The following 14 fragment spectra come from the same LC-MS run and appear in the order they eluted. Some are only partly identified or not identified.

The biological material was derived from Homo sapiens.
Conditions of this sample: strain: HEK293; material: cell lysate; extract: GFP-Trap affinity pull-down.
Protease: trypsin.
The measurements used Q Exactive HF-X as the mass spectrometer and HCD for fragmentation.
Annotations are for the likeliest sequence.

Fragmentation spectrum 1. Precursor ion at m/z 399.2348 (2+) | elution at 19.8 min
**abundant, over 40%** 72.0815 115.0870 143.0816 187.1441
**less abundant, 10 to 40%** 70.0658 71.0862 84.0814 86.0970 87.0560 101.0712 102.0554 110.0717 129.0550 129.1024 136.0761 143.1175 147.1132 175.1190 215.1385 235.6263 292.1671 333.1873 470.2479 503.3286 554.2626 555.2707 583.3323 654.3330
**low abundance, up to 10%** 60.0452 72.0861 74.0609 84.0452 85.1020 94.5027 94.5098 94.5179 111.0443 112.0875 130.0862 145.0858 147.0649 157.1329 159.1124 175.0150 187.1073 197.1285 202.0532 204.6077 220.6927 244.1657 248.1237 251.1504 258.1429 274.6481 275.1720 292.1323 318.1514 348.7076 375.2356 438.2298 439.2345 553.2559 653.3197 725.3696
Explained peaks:
- 175.1190: y1
- 333.1873: y3
- 470.2479: y4
- 235.6263: y4^2
- 583.3323: y5
- 292.1671: y5^2
- 348.7076: y6^2
- 215.1385: b2
- 197.1285: b2-H2O
- 74.0609: a1
- 187.1441: a2
- 86.0970: immonium L/I
- 110.0717: immonium H
- 112.0875: immonium R-NH3
Sequence: TLLHGTR [favoured]
Observed mass: 796.455 Da

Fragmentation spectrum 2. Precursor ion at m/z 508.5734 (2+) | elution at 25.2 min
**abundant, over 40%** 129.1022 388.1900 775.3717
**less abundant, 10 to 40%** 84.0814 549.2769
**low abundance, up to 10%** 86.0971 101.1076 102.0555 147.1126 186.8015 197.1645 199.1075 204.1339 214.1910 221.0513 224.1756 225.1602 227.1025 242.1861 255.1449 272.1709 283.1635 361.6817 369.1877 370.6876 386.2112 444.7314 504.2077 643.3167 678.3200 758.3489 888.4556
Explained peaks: nothing assigned
Sequence: no reliable match
Observed mass: 1015.132 Da

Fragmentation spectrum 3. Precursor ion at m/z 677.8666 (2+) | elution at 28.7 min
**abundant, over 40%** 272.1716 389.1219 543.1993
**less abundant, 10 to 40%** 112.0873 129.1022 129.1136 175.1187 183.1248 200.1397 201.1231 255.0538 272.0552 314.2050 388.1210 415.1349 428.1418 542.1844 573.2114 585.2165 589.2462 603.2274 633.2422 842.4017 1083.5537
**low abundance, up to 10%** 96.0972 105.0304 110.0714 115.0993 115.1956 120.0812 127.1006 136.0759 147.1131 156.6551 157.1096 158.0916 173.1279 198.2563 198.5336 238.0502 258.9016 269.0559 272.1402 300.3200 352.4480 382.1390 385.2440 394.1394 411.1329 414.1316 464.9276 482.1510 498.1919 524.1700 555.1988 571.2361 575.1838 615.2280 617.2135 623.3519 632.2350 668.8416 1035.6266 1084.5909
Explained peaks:
- 175.1187: y1
- 272.1716: y2
- 842.4017: y8
- 201.1231: b2
- 314.2050: b3
- 385.2440: b4
- 157.1096: y1-H2O
- 158.0916: y1-NH3
- 173.1279: a2
- 571.2361: int(PSSSPD)
- 112.0873: immonium R-NH3
- 129.1136: immonium R
Sequence: SILAKPSSSPDPR [favoured]
Observed mass: 1353.719 Da

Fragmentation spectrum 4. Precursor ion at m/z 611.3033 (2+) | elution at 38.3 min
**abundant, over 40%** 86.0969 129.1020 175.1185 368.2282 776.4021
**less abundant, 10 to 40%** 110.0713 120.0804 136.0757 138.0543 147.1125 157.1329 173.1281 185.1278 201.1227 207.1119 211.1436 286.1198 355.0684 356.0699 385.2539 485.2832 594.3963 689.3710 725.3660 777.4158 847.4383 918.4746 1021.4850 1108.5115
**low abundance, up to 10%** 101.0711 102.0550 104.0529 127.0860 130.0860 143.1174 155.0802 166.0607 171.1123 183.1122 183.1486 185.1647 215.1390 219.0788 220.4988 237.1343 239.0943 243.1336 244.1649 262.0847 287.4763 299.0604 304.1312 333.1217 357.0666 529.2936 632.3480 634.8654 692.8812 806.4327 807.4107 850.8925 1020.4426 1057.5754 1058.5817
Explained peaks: nothing assigned
Sequence: unidentified
Observed mass: 1220.592 Da

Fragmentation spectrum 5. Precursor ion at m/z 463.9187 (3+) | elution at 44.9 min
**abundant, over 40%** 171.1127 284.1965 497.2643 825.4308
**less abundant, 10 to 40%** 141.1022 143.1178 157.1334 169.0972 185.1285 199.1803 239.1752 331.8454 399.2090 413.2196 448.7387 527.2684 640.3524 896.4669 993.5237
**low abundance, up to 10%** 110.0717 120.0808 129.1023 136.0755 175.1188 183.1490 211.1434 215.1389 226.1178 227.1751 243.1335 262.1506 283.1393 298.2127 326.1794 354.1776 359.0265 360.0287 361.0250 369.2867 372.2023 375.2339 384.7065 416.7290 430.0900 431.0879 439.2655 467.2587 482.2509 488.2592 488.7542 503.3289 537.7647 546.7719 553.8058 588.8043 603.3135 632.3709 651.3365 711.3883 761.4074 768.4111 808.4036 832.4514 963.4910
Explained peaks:
- 175.1188: y1
- 375.2339: y3
- 503.3289: y4
- 632.3709: y5
- 761.4074: y6
- 832.4514: y7
- 416.7290: y7^2
- 963.4910: y8
- 482.2509: y8^2
- 546.7719: y9^2
- 603.3135: y10^2
- 185.1285: b2
- 298.2127: b3
- 372.2023: y6-H2O^2
- 537.7647: y9-H2O^2
- 651.3365: y11-NH3^2
- 157.1334: a2
Sequence: ALLEMAEEKTVR [secure]
Error: +0.7 ppm | Cleavages seen: 9 of 11 | Observed mass: 1388.734 Da
Likely co-fragmented peptide: VALLPAGGALQHSR (3+), giving b2 171.1127, y2 262.1506, b3 284.1965, y3 399.2090, y4 527.2684, y5 640.3524, y6 711.3883, y7 768.4111, y8 825.4308, y9 896.4669, y10 993.5237

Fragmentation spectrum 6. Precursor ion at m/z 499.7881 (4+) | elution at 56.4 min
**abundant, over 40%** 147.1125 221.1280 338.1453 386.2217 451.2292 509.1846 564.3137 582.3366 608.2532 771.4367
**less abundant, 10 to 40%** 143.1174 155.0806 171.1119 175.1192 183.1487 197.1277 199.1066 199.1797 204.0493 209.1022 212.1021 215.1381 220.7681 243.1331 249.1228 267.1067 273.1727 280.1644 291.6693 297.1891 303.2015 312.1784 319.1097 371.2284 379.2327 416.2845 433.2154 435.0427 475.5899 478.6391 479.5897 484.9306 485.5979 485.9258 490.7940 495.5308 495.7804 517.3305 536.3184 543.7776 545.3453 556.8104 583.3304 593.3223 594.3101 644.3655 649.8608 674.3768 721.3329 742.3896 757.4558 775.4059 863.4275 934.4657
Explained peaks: nothing assigned
Sequence: not identified
Observed mass: 1995.123 Da

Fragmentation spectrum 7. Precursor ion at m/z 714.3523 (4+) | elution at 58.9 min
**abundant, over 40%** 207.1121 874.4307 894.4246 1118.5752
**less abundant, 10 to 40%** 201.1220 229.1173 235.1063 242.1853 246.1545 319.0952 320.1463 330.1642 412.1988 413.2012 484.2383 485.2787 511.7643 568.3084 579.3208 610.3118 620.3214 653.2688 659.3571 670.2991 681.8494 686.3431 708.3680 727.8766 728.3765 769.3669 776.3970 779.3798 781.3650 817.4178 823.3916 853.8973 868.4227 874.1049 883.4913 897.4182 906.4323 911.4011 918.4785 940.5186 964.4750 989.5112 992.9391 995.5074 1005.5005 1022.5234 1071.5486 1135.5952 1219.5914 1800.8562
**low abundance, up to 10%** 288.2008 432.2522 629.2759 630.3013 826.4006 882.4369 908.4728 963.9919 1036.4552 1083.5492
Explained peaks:
- 432.2522: y3
- 817.4178: y6
- 918.4785: y7
- 989.5112: y8
- 1118.5752: y9
- 1219.5914: y10
- 610.3118: y10^2
- 769.3669: y13^2
- 882.4369: y15^2
- 963.9919: y16^2
- 779.3798: y20^3
- 874.1049: y23^3
- 235.1063: b2
- 911.4011: b9-NH3
- 207.1121: a2
Sequence: AYGNLGNTHYLLGNFTEATTFHKER [probable]
Error: -1.2 ppm | Cleavages seen: 11 of 24 | Observed mass: 2853.380 Da

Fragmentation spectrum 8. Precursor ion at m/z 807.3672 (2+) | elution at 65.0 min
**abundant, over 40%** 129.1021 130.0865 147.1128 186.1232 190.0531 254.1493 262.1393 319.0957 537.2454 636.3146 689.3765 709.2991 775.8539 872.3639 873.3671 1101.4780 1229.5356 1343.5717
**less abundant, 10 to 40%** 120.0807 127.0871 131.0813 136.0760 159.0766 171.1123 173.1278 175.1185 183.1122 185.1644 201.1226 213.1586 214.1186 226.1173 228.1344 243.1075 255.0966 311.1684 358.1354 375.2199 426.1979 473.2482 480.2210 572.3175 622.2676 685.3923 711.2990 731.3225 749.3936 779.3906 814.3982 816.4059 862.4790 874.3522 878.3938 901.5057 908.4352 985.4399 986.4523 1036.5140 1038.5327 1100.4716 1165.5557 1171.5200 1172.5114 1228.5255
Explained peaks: nothing assigned
Sequence: unassigned
Observed mass: 1612.720 Da

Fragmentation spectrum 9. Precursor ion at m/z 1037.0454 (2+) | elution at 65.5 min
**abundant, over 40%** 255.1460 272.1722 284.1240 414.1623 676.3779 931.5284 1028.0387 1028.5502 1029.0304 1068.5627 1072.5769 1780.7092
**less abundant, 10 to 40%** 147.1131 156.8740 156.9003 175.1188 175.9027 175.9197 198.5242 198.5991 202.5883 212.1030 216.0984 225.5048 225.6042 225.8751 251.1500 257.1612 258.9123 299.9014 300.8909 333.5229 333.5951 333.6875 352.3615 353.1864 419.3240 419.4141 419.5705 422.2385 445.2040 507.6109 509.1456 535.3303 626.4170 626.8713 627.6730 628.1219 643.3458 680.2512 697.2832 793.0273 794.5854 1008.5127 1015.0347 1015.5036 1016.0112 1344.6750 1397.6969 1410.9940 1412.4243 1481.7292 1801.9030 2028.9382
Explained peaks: nothing assigned
Sequence: unknown
Observed mass: 2072.076 Da

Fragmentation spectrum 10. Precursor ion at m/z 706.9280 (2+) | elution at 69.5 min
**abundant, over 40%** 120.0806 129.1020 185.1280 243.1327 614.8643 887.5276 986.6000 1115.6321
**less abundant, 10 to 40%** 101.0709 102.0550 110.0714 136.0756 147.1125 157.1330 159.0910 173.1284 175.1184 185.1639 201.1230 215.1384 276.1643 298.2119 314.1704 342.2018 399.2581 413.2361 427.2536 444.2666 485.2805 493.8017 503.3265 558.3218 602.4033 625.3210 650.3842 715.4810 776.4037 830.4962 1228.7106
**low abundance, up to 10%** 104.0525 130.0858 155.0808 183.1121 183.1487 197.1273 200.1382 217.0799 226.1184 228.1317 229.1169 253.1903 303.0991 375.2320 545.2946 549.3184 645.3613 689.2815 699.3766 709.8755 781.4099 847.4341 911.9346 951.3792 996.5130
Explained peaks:
- 147.1125: y1
- 1115.6321: y10
- 558.3218: y10^2
- 614.8643: y11^2
- 650.3842: y12^2
- 185.1280: b2
- 298.2119: b3
- 129.1020: y1-H2O
- 130.0858: y1-NH3
- 549.3184: y10-H2O^2
- 157.1330: a2
- 101.0709: immonium Q
- 102.0550: immonium E
Sequence: LAINLGLKESQVK [uncertain]
Observed mass: 1411.841 Da

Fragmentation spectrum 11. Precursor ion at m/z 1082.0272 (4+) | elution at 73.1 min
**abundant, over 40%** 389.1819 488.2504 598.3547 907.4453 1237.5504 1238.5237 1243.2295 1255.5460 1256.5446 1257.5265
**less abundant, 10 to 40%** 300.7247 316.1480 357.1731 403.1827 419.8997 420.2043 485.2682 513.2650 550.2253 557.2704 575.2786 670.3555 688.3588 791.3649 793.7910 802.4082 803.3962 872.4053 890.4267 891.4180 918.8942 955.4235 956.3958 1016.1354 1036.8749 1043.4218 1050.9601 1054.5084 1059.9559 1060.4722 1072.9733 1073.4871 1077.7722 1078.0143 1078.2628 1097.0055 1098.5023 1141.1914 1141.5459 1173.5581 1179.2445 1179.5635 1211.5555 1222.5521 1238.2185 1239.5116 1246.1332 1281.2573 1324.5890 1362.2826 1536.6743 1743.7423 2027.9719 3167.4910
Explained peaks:
- 550.2253: y5
- 791.3649: y7
- 1536.6743: y14
- 918.8942: y16^2
- 485.2682: b4
- 598.3547: b5
- 1077.7722: prec-NH3^4
- 1078.0143: prec-NH3^4 13C
- 1078.2628: prec-NH3^4 13C2
Sequence: LKNEIPNSHILDQYRNASNPLAHYDTTADEILQQCDGK [uncertain]
Observed mass: 4324.080 Da

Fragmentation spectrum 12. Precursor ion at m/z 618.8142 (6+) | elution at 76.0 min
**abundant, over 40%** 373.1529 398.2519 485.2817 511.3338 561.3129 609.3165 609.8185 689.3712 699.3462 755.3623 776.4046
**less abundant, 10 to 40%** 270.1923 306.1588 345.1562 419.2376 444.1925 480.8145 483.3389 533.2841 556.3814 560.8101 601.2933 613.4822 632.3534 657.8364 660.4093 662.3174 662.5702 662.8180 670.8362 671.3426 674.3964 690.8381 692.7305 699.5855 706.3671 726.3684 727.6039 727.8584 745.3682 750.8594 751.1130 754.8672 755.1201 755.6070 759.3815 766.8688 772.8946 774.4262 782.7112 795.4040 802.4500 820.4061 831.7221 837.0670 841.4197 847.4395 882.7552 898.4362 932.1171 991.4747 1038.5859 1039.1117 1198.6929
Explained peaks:
- 306.1588: y2
- 419.2376: y3
- 533.2841: y4
- 670.8362: y12^2
- 699.3462: y13^2
- 772.8946: y14^2
- 841.4197: y15^2
- 898.4362: y16^2
- 991.4747: y17^2
- 782.7112: y20^3
- 837.0670: y21^3
- 882.7552: y22^3
- 270.1923: b2
- 398.2519: b3
- 511.3338: b4
- 674.3964: b5
- 802.4500: b6
- 662.3174: y12-NH3^2
- 690.8381: y13-NH3^2
- 483.3389: a4
- 662.8180: y12-NH3^2 13C
- 671.3426: y12^2 13C
Sequence: RLQLYQLFHYLNHWNHFGSGYRGSSLNIMR [secure]
Error: -1.8 ppm | Cleavages seen: 17 of 29 | Observed mass: 3706.842 Da

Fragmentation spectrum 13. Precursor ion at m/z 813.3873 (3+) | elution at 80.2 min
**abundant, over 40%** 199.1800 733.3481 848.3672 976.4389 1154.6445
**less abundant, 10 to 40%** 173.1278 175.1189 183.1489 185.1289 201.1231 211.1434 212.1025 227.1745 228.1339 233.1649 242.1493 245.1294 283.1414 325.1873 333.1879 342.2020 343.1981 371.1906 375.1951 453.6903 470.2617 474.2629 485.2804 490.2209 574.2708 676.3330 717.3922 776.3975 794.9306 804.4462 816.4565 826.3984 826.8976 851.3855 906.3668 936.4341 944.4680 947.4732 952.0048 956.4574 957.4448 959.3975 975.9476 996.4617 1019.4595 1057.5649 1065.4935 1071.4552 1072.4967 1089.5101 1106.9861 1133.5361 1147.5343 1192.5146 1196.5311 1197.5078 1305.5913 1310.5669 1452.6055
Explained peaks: nothing assigned
Sequence: not identified
Observed mass: 2437.140 Da

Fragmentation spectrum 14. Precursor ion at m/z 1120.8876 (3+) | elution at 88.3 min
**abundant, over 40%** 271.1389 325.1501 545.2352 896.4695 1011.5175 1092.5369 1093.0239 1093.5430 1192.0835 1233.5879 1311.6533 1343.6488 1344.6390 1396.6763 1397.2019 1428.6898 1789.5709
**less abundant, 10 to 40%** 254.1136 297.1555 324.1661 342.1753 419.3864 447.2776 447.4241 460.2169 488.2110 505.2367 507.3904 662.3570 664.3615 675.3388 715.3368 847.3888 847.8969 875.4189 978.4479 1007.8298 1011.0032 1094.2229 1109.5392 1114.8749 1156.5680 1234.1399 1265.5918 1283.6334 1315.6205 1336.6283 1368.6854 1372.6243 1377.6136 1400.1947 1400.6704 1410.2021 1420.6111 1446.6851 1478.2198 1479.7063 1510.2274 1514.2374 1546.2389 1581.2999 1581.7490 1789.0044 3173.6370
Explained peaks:
- 896.4695: y15^2
- 1011.0032: y18^2
- 1092.5369: y19^2
- 1156.5680: y20^2
- 1192.0835: y21^2
- 1265.5918: y22^2
- 1343.6488: y24^2
- 1400.1947: y25^2
- 1428.6898: y26^2
- 1510.2274: y27^2
- 271.1389: b3
- 342.1753: b4
- 505.2367: b5
- 675.3388: b7
- 978.4479: b10
- 447.2776: y8-NH3^2
- 1311.6533: y24-CH4SO^2
- 1478.2198: y27-CH4SO^2
- 254.1136: b3-NH3
- 324.1661: b4-H2O
- 325.1501: b4-NH3
- 488.2110: b5-NH3
- 545.2352: b6-NH3
- 715.3368: b8-NH3
- 1114.8749: prec-H2O^3
Sequence: QAAAYGLGVM(ox)AQYGGDNYRPFCTEALPLLVR [probable]
Error: -0.6 ppm | Cleavages seen: 11 of 30 | Observed mass: 3359.641 Da